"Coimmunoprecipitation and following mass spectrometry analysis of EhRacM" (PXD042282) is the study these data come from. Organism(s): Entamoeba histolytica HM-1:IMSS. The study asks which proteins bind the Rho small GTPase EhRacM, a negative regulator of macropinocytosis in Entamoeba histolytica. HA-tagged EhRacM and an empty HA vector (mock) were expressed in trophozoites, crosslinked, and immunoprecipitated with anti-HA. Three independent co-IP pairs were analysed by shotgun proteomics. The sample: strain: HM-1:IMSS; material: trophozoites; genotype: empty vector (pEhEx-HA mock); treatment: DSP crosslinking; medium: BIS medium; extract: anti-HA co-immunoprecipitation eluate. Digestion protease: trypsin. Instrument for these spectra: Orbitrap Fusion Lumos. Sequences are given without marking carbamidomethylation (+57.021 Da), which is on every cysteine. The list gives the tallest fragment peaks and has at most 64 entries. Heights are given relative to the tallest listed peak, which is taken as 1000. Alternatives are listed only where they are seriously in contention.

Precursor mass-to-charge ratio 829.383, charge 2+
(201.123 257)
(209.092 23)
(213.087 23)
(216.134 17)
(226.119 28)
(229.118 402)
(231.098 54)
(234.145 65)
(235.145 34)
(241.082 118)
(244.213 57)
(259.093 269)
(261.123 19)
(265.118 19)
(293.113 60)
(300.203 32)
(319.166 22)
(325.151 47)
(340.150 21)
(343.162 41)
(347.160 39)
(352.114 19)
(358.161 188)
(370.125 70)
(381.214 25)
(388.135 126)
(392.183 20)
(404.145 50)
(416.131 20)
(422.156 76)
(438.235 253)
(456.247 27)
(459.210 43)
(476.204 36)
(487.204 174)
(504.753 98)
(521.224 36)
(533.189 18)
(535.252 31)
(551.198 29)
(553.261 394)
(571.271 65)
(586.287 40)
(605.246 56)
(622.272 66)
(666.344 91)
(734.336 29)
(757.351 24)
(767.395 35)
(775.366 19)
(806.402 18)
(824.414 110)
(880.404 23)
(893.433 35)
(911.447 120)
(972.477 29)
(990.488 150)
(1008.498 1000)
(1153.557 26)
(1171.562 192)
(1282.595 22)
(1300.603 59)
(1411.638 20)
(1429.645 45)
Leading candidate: VEEEYPSGTIN(deam)GFSK [0.99]
Modifications: deamidation on N11
Elemental formula: C73H108N16O28
Explained intensity: 88%
Cleavages seen: 12 of 14
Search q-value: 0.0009
Order not shown by the fragments: V1-E2, S14-K15
Interpreted peaks: 234.145: y2; 381.214: y3; 438.235: y4; 553.261: y5; 666.344: y6; 767.395: y7; 824.414: y8; 911.447: y9; 1008.498: y10; 504.753: y10 2+; 1171.562: y11; 586.287: y11 2+; 1300.603: y12; 1429.645: y13; 229.118: b2; 358.161: b3; 487.204: b4; 216.134: y2-H2O; 535.252: y5-H2O; 806.402: y8-H2O; 893.433: y9-H2O; 990.488: y10-H2O; 1153.557: y11-H2O; 1282.595: y12-H2O; 1411.638: y13-H2O; 340.150: b3-H2O; 201.123: a2; 459.210: a4; 231.098: int. EE-CO; 241.082: int. EE-H2O; 259.093: int. EE; 261.123: int. YP; 265.118: int. EY-CO; 293.113: int. EY; 343.162: int. PSGT; 370.125: int. EEE-H2O; 388.135: int. EEE; 404.145: int. EEY-H2O; 422.156: int. EEY; 456.247: int. PSGTI; 551.198: int. EEEY; 571.271: int. PSGTIN(deam)